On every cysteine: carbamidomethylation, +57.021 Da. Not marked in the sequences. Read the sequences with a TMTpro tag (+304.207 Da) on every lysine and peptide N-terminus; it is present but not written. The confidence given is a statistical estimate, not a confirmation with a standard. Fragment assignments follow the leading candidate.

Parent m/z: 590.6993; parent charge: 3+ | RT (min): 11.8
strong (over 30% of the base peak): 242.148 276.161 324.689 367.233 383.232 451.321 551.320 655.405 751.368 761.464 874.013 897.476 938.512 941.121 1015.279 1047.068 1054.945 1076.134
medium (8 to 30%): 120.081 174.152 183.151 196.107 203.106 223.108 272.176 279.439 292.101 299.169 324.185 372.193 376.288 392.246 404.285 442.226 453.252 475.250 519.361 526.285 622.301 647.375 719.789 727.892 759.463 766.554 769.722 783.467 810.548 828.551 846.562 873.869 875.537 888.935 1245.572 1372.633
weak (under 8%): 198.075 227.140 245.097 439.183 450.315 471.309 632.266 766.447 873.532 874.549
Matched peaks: y(1) +K (451.32), y(3) +GF (655.41), y(4) +Q (783.47), b(1) +V (404.29), b(2) +M(+15.99) (551.32), b(4) +PL (761.46), b(5) +I (874.55), y(4)-17 (766.45), b(5)-64 (810.55), a(1) (376.29), imm(F) (120.08)
Sequences that fit:
  VM(+15.99)PLIIQGFK: 99%
Chemical formula: C71[13C]14H142N14[15N]4O19S
Mass error: -0.5 ppm
Share of listed intensity explained: 22%
Bond coverage: 7 of 9
Source protein: Selenide, water dikinase 1 (SEPHS1, P49903)
Protein's organism: Homo sapiens
Order taken from the database: P3-L4, G8-F9

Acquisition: The biological source of the sample is Homo sapiens. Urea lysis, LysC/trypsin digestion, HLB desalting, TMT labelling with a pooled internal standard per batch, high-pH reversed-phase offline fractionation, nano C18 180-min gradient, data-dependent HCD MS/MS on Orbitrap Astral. Experimental condition: run type: fraction series; material: spinal cord tissue; extract: high-pH reversed-phase peptide fraction; fraction: 60. The digest was prepared with trypsin. Which instrument and fragmentation? Orbitrap Astral and HCD.